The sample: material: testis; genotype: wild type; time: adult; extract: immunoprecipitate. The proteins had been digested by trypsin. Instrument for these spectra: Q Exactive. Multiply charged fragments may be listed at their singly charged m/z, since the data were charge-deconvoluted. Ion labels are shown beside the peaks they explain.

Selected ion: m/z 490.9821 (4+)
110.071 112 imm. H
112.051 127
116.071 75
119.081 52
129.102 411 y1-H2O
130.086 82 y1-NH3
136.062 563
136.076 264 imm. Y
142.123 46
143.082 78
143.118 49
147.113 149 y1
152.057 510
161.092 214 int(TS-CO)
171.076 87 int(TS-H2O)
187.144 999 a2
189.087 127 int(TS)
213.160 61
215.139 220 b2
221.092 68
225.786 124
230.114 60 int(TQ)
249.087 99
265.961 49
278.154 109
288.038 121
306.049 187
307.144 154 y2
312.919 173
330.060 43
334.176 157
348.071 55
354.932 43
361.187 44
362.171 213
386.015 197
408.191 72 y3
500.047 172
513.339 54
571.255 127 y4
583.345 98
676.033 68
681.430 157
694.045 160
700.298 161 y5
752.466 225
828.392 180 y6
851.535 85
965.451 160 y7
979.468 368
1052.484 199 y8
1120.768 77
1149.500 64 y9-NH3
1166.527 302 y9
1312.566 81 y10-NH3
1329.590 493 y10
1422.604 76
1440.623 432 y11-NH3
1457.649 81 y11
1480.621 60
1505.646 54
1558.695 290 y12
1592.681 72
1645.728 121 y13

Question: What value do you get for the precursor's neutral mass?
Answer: It is 1959.899 Da, since (m/z − 1.00728) × 4 gives that value.

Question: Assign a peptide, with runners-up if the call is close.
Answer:
1. TLTSTQYNSHKEYTC[Carbamidomethyl]K	99%

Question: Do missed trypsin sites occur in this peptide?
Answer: Missed sites: 1, after K11.

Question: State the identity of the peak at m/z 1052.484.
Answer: Identity of m/z 1052.484: y8 - the last 8 residues (SHKEYTCK), charge 1+.

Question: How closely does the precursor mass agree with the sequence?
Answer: Referenced to the computed m/z of 490.9822, the error is -0.2 ppm.

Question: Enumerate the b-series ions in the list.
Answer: b2.